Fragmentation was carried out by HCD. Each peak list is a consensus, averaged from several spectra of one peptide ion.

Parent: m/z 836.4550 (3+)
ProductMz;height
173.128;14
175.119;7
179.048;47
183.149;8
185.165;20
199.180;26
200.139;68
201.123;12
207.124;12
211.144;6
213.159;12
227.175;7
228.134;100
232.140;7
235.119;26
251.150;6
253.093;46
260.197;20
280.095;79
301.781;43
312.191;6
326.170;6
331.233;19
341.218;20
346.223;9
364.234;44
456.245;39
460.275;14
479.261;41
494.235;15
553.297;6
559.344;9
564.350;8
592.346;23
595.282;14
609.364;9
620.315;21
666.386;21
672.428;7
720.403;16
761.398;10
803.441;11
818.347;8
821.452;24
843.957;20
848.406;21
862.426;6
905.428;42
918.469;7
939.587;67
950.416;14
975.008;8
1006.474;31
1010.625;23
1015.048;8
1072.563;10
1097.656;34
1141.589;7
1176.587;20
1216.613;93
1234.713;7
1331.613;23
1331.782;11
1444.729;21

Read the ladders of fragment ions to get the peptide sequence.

The precursor's neutral mass is 2506.343 Da, given m/z 836.4550 and charge 3+.

Beginning at water plus a proton (19.018), read the y ions from the C-terminus:
y2 260.197: +241.179 = maybe K + L/I; order not shown
y3 331.233: +71.036 = A
y4 460.275: +129.042 = E
y5 559.344: +99.069 = V
y6 672.428: +113.084 = L/I
y? 939.587: +267.159 = a gap (residues unknown)
y? 1010.625: +71.038 = A
y? 1097.656: +87.031 = S
y? 1234.713: +137.057 = H
Gap from the last y ion to MH+: 1272.64 = a gap (residues unknown)

b series from the N-terminal end, starting value H+ (1.007):
b2 227.175: +226.168 = tentatively L/I + L/I
b3 364.234: +137.059 = H
b4 479.261: +115.027 = D
b5 592.346: +113.085 = L/I
b6 720.403: +128.057 = Q
b7 821.452: +101.049 = T
b? 1176.587: +355.135 = a gap (residues unknown)

The complement of y 1234.713 lies 97.06 from b 1176.587: P

What the steps support is (226.168 Da)HDLQT(355.135 Da)PHSA(267.159 Da)LVEA(241.179 Da); they leave the rest open. L is written for L/I.

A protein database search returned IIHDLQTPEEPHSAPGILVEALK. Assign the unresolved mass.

The gap of 226.168 is II, calculated 226.168.
The gap of 355.135 is PEE, calculated 355.138.
The gap of 267.159 is PGI, calculated 267.158.
The gap of 241.179 is LK, calculated 241.179.
Calculated mass 2506.343 Da; observed 2506.343 Da.

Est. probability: 0.99
Fragment matches: a2 = 199.180, b2 = 227.175, y2 = 260.197, y3 = 331.233, b3-H2O = 346.223, b3 = 364.234, y4 = 460.275, b4 = 479.261, int(HDLQ) = 494.235, y5 = 559.344, a5 = 564.350, b5 = 592.346, int(PGILVE) = 609.364, y13^2 = 666.386, y6 = 672.428, b6 = 720.403, b7-H2O = 803.441, b7 = 821.452, y16^2 = 843.957, y9 = 939.587, b18^2 = 975.008, y10 = 1010.625, y19^2 = 1015.048, y20^2 = 1072.563, y11 = 1097.656, b10 = 1176.587, y12 = 1234.713